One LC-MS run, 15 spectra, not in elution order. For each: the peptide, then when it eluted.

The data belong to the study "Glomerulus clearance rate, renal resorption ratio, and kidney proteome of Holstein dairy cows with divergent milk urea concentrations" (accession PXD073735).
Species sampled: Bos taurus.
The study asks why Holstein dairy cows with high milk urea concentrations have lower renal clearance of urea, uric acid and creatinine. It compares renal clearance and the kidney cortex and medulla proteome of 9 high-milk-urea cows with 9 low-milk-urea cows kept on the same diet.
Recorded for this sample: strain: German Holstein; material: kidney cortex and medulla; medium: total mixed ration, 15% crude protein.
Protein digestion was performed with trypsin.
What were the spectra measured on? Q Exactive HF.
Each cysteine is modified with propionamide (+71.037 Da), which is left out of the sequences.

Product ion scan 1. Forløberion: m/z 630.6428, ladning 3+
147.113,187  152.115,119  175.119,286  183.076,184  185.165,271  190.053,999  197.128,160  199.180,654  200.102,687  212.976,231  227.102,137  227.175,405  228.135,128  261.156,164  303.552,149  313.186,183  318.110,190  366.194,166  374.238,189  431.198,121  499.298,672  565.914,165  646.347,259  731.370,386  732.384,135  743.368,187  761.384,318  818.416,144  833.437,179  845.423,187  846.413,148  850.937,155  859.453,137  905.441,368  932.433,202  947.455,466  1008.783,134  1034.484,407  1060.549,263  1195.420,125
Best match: (ac)-M(ox)QLKPM(ox)EINPEMLNK
Assignment confidence: 99%
Matched peaks: y1 +K (147.113) | y2 +N (261.156) | y3 +L (374.238) | y6 +PEM (731.370) | y6^2+ (366.194) | y7 +N (845.423) | y14^2+ (850.937) | b1 +(ac)-M(ox) (190.053) | b2 +Q (318.110) | b3 +L (431.198) | b7 (932.433)
tR = 60.9 min

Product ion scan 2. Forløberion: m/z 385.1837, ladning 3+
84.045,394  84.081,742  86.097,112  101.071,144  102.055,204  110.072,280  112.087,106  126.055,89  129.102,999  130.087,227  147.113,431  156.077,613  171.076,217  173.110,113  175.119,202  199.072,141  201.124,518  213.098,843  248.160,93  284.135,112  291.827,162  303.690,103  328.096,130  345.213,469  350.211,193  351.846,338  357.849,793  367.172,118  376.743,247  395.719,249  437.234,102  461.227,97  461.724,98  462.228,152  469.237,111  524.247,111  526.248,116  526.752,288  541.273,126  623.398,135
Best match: ESM(ox)DTTKPTK
Assignment confidence: 99%
Matched peaks: y1 +K (147.113) | y2 +T (248.160) | y3 +P (345.213) | y3^2+ (173.110) | y7^2+ (395.719) | y8^2+ +M(ox) (469.237) | y1-H2O (129.102) | y1-NH3 (130.087) | y8-CH4SO^2+ (437.234) | b2-H2O (199.072) | a1 (102.055) | imm E-H2O (84.045) | imm K-NH3 (84.081)
tR = 8.1 min

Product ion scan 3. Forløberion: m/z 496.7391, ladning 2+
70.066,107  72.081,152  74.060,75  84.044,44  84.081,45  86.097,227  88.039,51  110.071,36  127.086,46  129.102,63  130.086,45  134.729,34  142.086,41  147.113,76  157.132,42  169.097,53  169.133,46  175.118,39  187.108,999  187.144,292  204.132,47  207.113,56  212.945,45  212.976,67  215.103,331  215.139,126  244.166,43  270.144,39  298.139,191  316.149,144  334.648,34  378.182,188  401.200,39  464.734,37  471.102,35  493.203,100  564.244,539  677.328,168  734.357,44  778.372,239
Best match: DVTIADCGK
Assignment confidence: 99%
Matched peaks: y1 +K (147.113) | y2 +G (204.132) | y3 +C (378.182) | y4 +D (493.203) | y5 +A (564.244) | y6 +I (677.328) | y7 +T (778.372) | b2 +DV (215.103) | b3 +T (316.149) | y1-H2O (129.102) | y1-NH3 (130.086) | b3-H2O (298.139) | a1 (88.039) | a2 (187.108) | internal TI-CO (187.144) | internal TI (215.139) | internal TIAD (401.200) | imm V (72.081) | imm T (74.060) | imm K-NH3 (84.081) | imm L/I (86.097)
tR = 30.4 min

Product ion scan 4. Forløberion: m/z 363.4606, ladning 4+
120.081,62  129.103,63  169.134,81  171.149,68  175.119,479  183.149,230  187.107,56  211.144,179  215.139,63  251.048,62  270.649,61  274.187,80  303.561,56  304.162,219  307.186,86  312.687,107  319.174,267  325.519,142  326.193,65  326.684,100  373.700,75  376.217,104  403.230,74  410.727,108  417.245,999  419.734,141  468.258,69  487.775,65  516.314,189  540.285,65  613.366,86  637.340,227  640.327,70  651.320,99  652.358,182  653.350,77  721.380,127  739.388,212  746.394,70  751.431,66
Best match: KHGMVVVSPVLER
Assignment confidence: 99%
Matched peaks: y1 +R (175.119) | y2 +E (304.162) | y3 +L (417.245) | y4 +V (516.314) | y5 +P (613.366) | y5^2+ (307.186) | b6 (652.358) | b6^2+ (326.684) | b7 +V (751.431) | b7^2+ (376.217) | b8^2+ +S (419.734) | b9^2+ +P (468.258) | y12-NH3^2+ (653.350) | b8-H2O^2+ (410.727) | internal VS (187.107)
tR = 55.2 min

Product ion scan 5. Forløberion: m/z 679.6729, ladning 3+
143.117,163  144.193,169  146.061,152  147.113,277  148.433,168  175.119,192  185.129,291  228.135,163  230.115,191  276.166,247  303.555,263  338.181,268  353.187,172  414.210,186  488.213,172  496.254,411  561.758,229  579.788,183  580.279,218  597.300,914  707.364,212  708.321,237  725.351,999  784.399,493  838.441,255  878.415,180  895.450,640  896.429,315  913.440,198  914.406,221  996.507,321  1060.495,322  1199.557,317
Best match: LYHQLEQETGIQTGYTR
Assignment confidence: 99%
Matched peaks: y1 +R (175.119) | y2 +T (276.166) | y4 +GY (496.254) | y5 +T (597.300) | y6 +Q (725.351) | y7 +I (838.441) | y8 +G (895.450) | y9 +T (996.507) | b3 +LYH (414.210) | b6 +QLE (784.399) | b10 (1199.557) | y5-NH3 (580.279) | y6-NH3 (708.321) | internal QT (230.115)
tR = 50.0 min

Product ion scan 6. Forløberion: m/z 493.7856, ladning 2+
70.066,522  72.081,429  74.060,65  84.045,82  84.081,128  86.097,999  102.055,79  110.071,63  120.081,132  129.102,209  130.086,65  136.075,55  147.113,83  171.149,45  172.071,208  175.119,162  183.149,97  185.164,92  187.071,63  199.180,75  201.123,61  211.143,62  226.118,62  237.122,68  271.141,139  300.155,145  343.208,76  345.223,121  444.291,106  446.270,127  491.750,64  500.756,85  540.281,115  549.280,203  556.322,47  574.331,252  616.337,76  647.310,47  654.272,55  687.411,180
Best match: ADILQTGLR
Assignment confidence: 99%
Matched peaks: y1 +R (175.119) | y3 +GL (345.223) | y4 +T (446.270) | y5 +Q (574.331) | y6 +L (687.411) | b2 +AD (187.071) | b3 +I (300.155) | y5-H2O (556.322) | imm T (74.060) | imm Q-NH3 (84.045) | imm L/I (86.097)
tR = 52.4 min

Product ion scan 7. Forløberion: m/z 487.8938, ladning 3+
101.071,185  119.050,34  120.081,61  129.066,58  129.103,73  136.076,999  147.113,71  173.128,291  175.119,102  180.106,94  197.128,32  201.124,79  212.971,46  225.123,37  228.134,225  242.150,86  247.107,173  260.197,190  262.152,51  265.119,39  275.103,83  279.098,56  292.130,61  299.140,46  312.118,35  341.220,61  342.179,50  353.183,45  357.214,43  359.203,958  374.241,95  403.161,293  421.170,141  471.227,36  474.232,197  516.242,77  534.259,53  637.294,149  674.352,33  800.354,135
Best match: EYQLQYYDPSR
Assignment confidence: 99%
Matched peaks: y1 +R (175.119) | y2 +S (262.152) | y3 +P (359.203) | y3^2+ (180.106) | y4 +D (474.232) | y5 +Y (637.294) | y6 +Y (800.354) | b3 +EYQ (421.170) | b4 +L (534.259) | y3-NH3 (342.179) | b2-H2O (275.103) | b3-H2O (403.161) | b4-H2O (516.242) | a2 (265.119) | internal QL (242.150) | internal YD (279.098) | internal YQ (292.130) | imm Q (101.071) | imm Y (136.076)
tR = 51.7 min

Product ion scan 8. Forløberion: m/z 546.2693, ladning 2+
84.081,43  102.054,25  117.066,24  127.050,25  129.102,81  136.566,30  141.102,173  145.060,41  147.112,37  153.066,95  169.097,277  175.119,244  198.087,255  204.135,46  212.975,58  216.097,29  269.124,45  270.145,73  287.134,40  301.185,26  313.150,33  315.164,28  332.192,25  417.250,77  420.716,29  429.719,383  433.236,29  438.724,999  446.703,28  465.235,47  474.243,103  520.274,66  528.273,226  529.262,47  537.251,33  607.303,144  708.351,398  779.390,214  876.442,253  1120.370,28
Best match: GSAPATSSTQGK
Assignment confidence: 99%
Matched peaks: y1 +K (147.112) | y2 +G (204.135) | y3 +Q (332.192) | y4 +T (433.236) | y5 +S (520.274) | y6 +S (607.303) | y7 +T (708.351) | y8 +A (779.390) | y9 +P (876.442) | y9^2+ (438.724) | y10^2+ +A (474.243) | b2 +GS (145.060) | b3 +A (216.097) | b4 +P (313.150) | y1-H2O (129.102) | y3-NH3 (315.164) | y9-H2O^2+ (429.719) | y10-H2O^2+ (465.235) | b2-H2O (127.050) | b3-H2O (198.087) | a2 (117.066) | internal AP-CO (141.102) | internal AP (169.097) | internal TQG-H2O (269.124) | internal PAT (270.145) | internal TQG (287.134) | imm K-NH3 (84.081)
tR = 9.0 min

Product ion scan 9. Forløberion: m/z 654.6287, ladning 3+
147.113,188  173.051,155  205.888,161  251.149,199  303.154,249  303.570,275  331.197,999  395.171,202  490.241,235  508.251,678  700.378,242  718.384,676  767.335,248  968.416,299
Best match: EAHGLPIM(ox)ESNCFDPSK
Assignment confidence: 99%
Matched peaks: y1 +K (147.113) | y3 +PS (331.197) | y6 +CFD (767.335) | y8 +SN (968.416) | b4 (395.171) | b5 +L (508.251) | b6^2+ +P (303.154) | b7 +I (718.384) | b5-H2O (490.241) | b7-H2O (700.378)
tR = 56.7 min

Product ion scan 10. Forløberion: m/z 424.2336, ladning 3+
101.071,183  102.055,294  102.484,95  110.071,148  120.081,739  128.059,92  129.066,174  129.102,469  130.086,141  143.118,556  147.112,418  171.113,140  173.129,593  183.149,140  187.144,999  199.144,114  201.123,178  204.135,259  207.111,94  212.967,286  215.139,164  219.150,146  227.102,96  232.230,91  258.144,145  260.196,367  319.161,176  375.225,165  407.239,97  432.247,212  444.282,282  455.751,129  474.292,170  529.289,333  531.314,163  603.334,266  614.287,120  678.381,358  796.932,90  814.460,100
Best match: SLGAEPLEVDLK
Assignment confidence: 99%
Matched peaks: y1 +K (147.112) | y2 +L (260.196) | y3 +D (375.225) | y4 +V (474.292) | y5 +E (603.334) | y7^2+ +PL (407.239) | b2 +SL (201.123) | b3 +G (258.144) | y1-H2O (129.102) | y1-NH3 (130.086) | a2 (173.129) | imm E (102.055)
Likely co-fragmented peptide: GLFVIDGK (2+, m/z 424.75): b2 (171.113) | y2 (204.135) | y3 (319.161) | y4 (432.247) | y5 (531.314) | y6 (678.381)
tR = 65.0 min

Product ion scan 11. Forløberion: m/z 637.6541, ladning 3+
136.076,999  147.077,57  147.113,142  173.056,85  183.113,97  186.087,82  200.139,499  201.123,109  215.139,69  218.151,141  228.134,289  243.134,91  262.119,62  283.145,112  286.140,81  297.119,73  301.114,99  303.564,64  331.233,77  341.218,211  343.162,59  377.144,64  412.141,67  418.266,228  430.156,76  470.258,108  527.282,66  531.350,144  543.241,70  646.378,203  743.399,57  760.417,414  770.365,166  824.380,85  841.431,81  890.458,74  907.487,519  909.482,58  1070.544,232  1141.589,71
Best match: NLLEGQDAYFNDLSLAK
Assignment confidence: 99%
Matched peaks: y1 +K (147.113) | y2 +A (218.151) | y3 +L (331.233) | y4 +S (418.266) | y5 +L (531.350) | y6 +D (646.378) | y7 +N (760.417) | y8 +F (907.487) | y9 +Y (1070.544) | y10 +A (1141.589) | b2 +NL (228.134) | b3 +L (341.218) | b4 +E (470.258) | b5 +G (527.282) | b7 +QD (770.365) | y2-NH3 (201.123) | y7-NH3 (743.399) | y8-NH3 (890.458) | b8-NH3 (824.380) | a2 (200.139) | internal GQ (186.087) | internal LE-CO (215.139) | internal LE (243.134) | internal FN (262.119) | internal GQD (301.114) | internal NDL (343.162) | internal FND (377.144) | internal EGQD (430.156) | imm Y (136.076)
tR = 80.5 min

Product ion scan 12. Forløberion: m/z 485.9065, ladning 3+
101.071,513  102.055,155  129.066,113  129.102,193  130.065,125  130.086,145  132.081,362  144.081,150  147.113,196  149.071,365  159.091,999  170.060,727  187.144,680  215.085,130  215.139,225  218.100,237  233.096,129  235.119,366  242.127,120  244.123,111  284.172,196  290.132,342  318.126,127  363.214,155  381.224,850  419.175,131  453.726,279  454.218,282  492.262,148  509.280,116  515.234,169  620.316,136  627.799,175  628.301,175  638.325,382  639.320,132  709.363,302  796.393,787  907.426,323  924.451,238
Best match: WMTIQSAEQPHK
Assignment confidence: 99%
Matched peaks: y1 +K (147.113) | y2 +H (284.172) | y3 +P (381.224) | y4 +Q (509.280) | y5 +E (638.325) | y6 +A (709.363) | y7 +S (796.393) | y8 +Q (924.451) | b2 +WM (318.126) | b3 +T (419.175) | y1-H2O (129.102) | y1-NH3 (130.086) | y3-H2O (363.214) | y4-NH3 (492.262) | y5-H2O (620.316) | y8-NH3 (907.426) | y8-H2O^2+ (453.726) | y8-NH3^2+ (454.218) | a2 (290.132) | internal TI-CO (187.144) | internal MT-H2O (215.085) | internal TI (215.139) | internal MT (233.096) | internal PH (235.119) | imm Q (101.071) | imm E (102.055) | imm W (159.091)
tR = 46.7 min

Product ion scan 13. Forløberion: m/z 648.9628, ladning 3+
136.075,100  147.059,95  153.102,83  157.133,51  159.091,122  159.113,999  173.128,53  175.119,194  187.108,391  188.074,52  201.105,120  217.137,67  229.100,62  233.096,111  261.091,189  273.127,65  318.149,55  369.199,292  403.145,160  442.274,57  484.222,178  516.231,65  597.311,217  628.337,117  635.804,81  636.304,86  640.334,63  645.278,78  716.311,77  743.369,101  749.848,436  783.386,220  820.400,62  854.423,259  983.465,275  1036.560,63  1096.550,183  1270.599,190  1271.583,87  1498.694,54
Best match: SVMEPMCLEAWLDGHR
Assignment confidence: 99%
Matched peaks: y1 +R (175.119) | y3 +GH (369.199) | y4 +D (484.222) | y5 +L (597.311) | y6 +W (783.386) | y7 +A (854.423) | y8 +E (983.465) | y9 +L (1096.550) | y10 +C (1270.599) | y10^2+ (635.804) | y12 +PM (1498.694) | y12^2+ (749.848) | b2 +SV (187.108) | b3 +M (318.149) | a2 (159.113) | internal PM-CO (201.105) | internal PM (229.100) | internal ME-CO (233.096) | internal ME (261.091) | internal PMC (403.145) | internal PMCL (516.231) | internal PMCLEA (716.311) | imm W (159.091) | y10^2+ 13C (636.304)
tR = 86.0 min

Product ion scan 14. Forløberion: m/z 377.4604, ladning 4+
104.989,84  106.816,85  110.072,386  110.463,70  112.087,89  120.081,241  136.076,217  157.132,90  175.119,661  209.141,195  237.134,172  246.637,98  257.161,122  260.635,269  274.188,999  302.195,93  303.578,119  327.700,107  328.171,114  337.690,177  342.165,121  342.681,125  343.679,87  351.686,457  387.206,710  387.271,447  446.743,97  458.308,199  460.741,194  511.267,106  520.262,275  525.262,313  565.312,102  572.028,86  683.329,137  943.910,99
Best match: HVQLSHAFEALVR
Assignment confidence: 99%
Matched peaks: y1 +R (175.119) | y2 +V (274.188) | y3 +L (387.271) | y4 +A (458.308) | b2 +HV (237.134) | b5 +QLS (565.312) | b6^2+ +H (351.686) | b7^2+ +A (387.206) | b8^2+ +F (460.741) | b9^2+ +E (525.262) | y2-NH3 (257.161) | b6-H2O^2+ (342.681) | a2 (209.141) | imm H (110.072) | imm R-NH3 (112.087) | imm F (120.081)
tR = 87.3 min

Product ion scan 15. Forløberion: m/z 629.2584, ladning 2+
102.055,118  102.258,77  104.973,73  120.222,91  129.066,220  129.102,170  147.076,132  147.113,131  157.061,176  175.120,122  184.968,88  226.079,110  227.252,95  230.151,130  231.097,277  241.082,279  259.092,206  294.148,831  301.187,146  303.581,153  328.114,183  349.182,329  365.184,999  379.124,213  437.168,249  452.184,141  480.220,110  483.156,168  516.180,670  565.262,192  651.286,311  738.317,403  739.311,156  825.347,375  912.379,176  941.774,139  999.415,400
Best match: EESSSSGNMSSR
Assignment confidence: 90%
Matched peaks: y1 +R (175.120) | y3 +SS (349.182) | y4 +M (480.220) | y6 +GN (651.286) | y7 +S (738.317) | y8 +S (825.347) | y9 +S (912.379) | y10 +S (999.415) | b2 +EE (259.092) | b2-H2O (241.082) | b3-H2O (328.114) | a1 (102.055) | a2 (231.097)
tR = 9.3 min